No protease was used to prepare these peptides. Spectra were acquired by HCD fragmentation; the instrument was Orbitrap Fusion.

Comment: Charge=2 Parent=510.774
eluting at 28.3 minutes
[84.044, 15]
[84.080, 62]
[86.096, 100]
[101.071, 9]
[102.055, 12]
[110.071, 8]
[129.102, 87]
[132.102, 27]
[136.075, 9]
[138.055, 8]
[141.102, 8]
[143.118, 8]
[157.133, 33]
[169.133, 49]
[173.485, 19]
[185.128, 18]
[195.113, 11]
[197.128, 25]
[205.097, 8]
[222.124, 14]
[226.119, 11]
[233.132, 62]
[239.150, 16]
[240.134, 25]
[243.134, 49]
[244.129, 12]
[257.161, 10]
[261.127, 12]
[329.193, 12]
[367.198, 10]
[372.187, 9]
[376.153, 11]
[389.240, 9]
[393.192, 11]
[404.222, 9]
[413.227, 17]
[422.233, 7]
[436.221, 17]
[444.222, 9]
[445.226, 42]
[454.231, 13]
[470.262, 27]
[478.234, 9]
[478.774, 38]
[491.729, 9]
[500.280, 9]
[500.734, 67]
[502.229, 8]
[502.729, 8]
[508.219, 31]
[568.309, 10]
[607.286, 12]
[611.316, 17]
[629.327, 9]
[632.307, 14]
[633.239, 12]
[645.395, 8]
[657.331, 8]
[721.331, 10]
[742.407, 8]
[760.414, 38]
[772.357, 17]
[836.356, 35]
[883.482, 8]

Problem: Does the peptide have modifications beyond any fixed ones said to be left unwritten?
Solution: Yes. What should be reported: oxidation on M1.

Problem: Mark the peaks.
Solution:
132.102 y1
389.240 y3
645.395 y5
261.127 b2
376.153 b3
632.307 b5
445.226 b7²⁺
243.134 y2-H2O
742.407 y6-H2O
197.128 b2-CH4SO
568.309 b5-CH4SO
436.221 b7-H2O²⁺
233.132 a2
478.774 precursor-CH4SO²⁺
372.187 internal DKQ
500.280 internal DKQK
84.044 immonium E-H2O
84.080 immonium K-NH3
86.096 immonium L/I
101.071 immonium Q
102.055 immonium E

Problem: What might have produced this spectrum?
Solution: M[Oxidation]LDKQKEL - high, 99%
Further peaks fit a co-eluting peptide: ALDNVDARM[Oxidation]/2 at m/z 510.74, with b2 185.128, y3 393.192, y4 508.219, y5 607.286, y6 721.331, y7 836.356